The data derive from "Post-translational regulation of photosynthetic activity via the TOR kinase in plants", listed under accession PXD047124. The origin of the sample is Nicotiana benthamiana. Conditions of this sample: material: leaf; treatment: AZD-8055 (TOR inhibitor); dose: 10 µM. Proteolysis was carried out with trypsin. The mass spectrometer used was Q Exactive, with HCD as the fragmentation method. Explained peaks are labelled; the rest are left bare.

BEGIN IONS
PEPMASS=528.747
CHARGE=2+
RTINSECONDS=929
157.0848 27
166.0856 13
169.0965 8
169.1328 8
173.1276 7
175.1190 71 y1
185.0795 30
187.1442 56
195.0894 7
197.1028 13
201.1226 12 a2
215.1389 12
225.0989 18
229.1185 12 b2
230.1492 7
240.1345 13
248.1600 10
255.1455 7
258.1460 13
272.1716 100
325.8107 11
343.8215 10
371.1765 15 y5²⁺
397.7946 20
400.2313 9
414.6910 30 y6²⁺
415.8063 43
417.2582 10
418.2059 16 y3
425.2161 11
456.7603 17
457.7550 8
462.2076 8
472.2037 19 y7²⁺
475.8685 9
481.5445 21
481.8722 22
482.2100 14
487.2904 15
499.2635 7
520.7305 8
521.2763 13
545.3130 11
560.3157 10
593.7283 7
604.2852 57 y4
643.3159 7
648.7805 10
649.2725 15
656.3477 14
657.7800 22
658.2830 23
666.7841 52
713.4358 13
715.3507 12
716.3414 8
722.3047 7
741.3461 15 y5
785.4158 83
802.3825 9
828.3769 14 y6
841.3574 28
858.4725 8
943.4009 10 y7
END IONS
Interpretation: LDSHWQDR
Confidence: firm, 99%
Elemental formula: C45H65N15O15 | Cleavages seen: 6 of 7